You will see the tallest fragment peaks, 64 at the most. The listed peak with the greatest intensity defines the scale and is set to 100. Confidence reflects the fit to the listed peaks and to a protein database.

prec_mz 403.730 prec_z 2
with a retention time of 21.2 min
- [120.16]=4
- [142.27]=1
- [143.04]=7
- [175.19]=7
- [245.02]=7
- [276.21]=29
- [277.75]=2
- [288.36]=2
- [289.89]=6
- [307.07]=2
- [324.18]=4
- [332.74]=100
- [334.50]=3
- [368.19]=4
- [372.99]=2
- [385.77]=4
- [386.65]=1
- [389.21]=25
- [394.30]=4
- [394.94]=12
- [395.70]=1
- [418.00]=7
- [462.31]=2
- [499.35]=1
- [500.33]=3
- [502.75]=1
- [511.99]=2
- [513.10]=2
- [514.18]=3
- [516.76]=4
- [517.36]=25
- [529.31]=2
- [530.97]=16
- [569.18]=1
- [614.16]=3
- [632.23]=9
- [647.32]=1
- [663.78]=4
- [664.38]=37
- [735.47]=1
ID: AAFQITR
ID confidence: secure
Modified residues: none | Theoretical neutral mass: 805.4446 Da | Explained intensity: 82% | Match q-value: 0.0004 | From protein: UPF0210 protein C8U37_111108 (C8U37_111108, A0A2T5IJL5) | Location: 246-252 | Protein's organism: Trichococcus patagoniensis | Measured neutral mass: 805.445 Da
Peak assignments:
175.19: y1 +R
276.21: y2 +T
389.21: y3 +I
517.36: y4 +Q
664.38: y5 +F
332.74: y5(2+)
368.19: y6(2+) +A
143.04: b2 +AA
418.00: b4 +FQ
530.97: b5 +I
632.23: b6 +T
500.33: y4-NH3
514.18: b5-NH3
614.16: b6-H2O
394.94: precursor-H2O(2+)
120.16: imm(F)

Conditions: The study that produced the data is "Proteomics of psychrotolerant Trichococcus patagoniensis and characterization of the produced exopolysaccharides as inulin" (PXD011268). The sample is from Trichococcus patagoniensis. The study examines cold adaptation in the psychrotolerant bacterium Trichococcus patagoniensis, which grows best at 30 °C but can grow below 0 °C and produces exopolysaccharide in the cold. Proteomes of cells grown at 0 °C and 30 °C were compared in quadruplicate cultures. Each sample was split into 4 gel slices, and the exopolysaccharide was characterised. Sample conditions: strain: DSM 18806T; material: cells; treatment: growth at 30 °C; extract: French press lysate, in-gel tryptic digest; fraction: gel slice b. The digestion used trypsin. Note that the data were acquired on LTQ Orbitrap with CID fragmentation. MS2 resolution: low (0.5 m/z tolerance).